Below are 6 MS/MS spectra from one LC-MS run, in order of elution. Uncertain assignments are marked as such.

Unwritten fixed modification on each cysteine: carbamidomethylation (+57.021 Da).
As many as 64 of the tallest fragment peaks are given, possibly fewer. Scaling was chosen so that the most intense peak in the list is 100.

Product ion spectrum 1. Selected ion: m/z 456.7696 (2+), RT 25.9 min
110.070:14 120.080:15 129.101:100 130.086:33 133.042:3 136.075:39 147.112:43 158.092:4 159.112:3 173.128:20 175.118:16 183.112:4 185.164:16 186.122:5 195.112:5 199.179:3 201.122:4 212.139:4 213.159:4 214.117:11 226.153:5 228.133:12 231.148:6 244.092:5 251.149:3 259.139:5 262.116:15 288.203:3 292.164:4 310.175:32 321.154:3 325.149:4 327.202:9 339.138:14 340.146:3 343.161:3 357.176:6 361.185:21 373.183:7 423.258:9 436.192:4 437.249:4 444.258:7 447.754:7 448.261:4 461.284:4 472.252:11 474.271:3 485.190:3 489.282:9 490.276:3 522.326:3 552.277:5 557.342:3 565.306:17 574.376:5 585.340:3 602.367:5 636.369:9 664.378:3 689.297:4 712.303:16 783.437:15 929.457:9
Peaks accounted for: y1 147.112 | y2 310.175 | y3 423.258 | y4 522.326 | y5 636.369 | y6 783.437 | b4 489.282 | b5 602.367 | y1-18 129.101 | y1-17 130.086 | y2-18 292.164 | b3-17 373.183 | b4-17 472.252 | b5-17 585.340 | a4 461.284 | parent-17(2+) 447.754 | internal NVI 327.202 | internal FNV 361.185 | internal FNVI 474.271 | Imm-F 120.080 | Imm-Y 136.075
ID: KFNVIYK picked at isotope +1
Estimated probability: 99%
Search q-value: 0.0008
Observed mass: 911.525 Da (M+1 peak)

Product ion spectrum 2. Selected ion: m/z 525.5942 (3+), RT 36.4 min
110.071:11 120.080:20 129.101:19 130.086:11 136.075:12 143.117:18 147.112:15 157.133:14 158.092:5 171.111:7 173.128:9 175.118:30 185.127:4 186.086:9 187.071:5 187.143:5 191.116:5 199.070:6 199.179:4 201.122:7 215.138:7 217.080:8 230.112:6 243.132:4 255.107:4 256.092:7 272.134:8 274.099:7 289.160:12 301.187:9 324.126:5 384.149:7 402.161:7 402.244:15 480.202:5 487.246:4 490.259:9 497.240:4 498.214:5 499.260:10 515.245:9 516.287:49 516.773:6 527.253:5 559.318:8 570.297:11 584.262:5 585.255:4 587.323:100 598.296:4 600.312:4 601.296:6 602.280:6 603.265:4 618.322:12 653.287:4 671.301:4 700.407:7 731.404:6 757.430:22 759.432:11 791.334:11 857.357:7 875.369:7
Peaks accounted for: y1 175.118 | y2 289.160 | y3 402.244 | y4 516.287 | y5 587.323 | y6 700.407 | y7 757.430 | b3 274.099 | b4 402.161 | b5 515.245 | b6 602.280 | b9 875.369 | y1-17 158.092 | y2-17 272.134 | y4-17 499.260 | y5-17 570.297 | b3-18 256.092 | b4-18 384.149 | b5-17 498.214 | b6-18 584.262 | b6-17 585.255 | b7-18 671.301 | b9-18 857.357 | a5 487.246 | internal GI-28 143.117 | internal IA-28 157.133 | internal GI 171.111 | internal LS-28 173.128 | internal IA 185.127 | internal AN 186.086 | internal EG 187.071 | internal SE-18 199.070 | internal LS 201.122 | internal SE 217.080 | internal TQ 230.112
ID: N(deam)GTQLSSEGIANLNR
Estimated probability: 98%
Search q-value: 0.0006
Observed mass: 1573.761 Da

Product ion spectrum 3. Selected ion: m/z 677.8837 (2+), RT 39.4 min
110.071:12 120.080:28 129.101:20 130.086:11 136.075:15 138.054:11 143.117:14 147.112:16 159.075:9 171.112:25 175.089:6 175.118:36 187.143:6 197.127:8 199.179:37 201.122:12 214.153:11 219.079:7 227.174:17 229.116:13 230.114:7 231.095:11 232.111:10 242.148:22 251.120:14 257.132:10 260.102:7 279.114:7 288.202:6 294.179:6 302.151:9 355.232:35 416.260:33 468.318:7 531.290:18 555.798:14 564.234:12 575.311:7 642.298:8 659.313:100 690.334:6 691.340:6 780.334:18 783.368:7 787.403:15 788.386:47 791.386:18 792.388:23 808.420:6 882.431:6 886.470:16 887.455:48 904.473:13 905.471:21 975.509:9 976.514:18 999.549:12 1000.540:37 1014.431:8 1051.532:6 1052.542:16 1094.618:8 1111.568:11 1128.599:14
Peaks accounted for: y1 175.118 | y2 288.202 | y3 416.260 | y4 531.290 | y6 788.386 | y7 887.455 | y8 1000.540 | y9 1128.599 | b2 227.174 | b3 355.232 | b4 468.318 | y9-17 1111.568 | y9-18(2+) 555.798 | a2 199.179
ID: LLQLVEQN(deam)QIR
Estimated probability: 98%
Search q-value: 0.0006
Observed mass: 1353.753 Da

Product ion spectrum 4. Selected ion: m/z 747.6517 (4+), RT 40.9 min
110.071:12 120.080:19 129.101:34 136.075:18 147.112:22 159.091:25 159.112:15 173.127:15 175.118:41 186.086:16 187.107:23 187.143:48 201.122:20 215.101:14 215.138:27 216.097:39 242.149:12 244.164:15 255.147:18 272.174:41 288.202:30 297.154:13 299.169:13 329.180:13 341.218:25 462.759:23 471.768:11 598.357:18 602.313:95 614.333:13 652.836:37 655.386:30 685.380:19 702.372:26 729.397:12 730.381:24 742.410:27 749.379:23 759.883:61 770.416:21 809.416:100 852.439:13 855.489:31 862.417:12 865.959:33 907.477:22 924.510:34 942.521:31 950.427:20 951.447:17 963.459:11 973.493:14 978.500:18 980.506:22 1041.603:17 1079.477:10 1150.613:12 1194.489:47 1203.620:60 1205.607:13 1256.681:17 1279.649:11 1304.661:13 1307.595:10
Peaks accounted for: y1 147.112 | y2 244.164 | y3 341.218 | y6 655.386 | y7 770.416 | y8 907.477 | y9 978.500 | y11 1203.620 | y11(2+) 602.313 | y12 1304.661 | y12(2+) 652.836 | y13(2+) 702.372 | y14(2+) 759.883 | y15(2+) 809.416 | y16(2+) 865.959 | y18(2+) 973.493 | b5 598.357 | b6 685.380 | b7 742.410 | b8 855.489 | b9 942.521 | b9(2+) 471.768 | b10 1041.603 | b12 1256.681 | y1-18 129.101 | b2-18(2+) 120.080 | b9-18 924.510 | b9-18(2+) 462.759 | internal VS-28 159.112 | internal IS-28 173.127 | internal VS 187.107 | internal IS 201.122 | internal VD 215.101 | internal SQ 216.097 | internal QI 242.149 | internal PQA 297.154 | internal SQI 329.180 | Imm-H 110.071
ID: KQIEVSGISVSQIVDVTPQAHN(deam)GTRPPK picked at isotope +1
Estimated probability: 90%
Observed mass: 2986.578 Da (M+1 peak)

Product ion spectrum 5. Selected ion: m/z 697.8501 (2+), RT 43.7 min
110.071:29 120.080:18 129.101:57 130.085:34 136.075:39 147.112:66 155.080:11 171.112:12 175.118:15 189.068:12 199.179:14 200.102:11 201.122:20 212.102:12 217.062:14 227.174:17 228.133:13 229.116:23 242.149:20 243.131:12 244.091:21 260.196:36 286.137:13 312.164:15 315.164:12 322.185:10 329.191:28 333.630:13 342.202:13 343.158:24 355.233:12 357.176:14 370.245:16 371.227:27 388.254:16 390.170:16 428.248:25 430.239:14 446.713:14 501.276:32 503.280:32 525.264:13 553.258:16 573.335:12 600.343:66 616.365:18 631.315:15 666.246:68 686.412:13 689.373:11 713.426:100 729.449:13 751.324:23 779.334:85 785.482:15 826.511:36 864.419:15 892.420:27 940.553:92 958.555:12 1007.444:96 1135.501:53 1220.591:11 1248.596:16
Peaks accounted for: y1 147.112 | y2 260.196 | y3 388.254 | y4 503.280 | y5 616.365 | y6 729.449 | y8 958.555 | b2 217.062 | b6 666.246 | b7 779.334 | b8 892.420 | b9 1007.444 | b10 1135.501 | b11 1248.596 | y1-18 129.101 | y1-17 130.085 | y3-18 370.245 | y3-17 371.227 | a2 189.068 | a8 864.419 | a11 1220.591 | internal II-28 199.179 | internal ID-28 201.122 | internal II 227.174 | internal ID 229.116 | internal QI 242.149 | internal DQ 244.091 | internal IID 342.202 | internal QII 355.233 | internal IDQ 357.176 | Imm-Y 136.075
ID: M(ox)S(-h2o)GYTQIIDQLK
Estimated probability: 50%
Runners-up: M(ox)SGYT(-h2o)QIIDQLK, probability 35%
Observed mass: 1393.686 Da

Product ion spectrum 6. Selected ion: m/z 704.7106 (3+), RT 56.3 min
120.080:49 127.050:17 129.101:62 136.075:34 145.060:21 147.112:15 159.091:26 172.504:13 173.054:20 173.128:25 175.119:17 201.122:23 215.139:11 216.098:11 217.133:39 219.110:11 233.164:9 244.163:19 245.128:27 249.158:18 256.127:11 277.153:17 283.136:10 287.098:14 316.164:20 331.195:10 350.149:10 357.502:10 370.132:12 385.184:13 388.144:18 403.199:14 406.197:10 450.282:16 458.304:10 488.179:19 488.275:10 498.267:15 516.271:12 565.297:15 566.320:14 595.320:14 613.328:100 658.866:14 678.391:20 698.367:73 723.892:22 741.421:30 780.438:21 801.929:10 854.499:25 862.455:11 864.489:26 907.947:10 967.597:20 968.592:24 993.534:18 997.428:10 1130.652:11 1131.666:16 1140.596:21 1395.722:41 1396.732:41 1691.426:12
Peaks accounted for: y1 175.119 | y3 450.282 | y5 678.391 | y7 864.489 | y8 993.534 | y9 1140.596 | y12 1395.722 | y12(2+) 698.367 | b2 201.122 | y3-17(2+) 217.133 | b5-18 498.267 | a2 173.128 | internal PSA 256.127 | internal PFA 316.164 | internal SPFA 403.199 | internal PFASIP 613.328 | Imm-F 120.080 | y12 13C 1396.732
ID: ISPFASIPSAFESVIDKFR picked at isotope +1
Estimated probability: 90%
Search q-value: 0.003
Observed mass: 2111.110 Da (M+1 peak)

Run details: The digestion used trypsin. The instrument in this experiment was Orbitrap Exploris 480; ions were fragmented by HCD.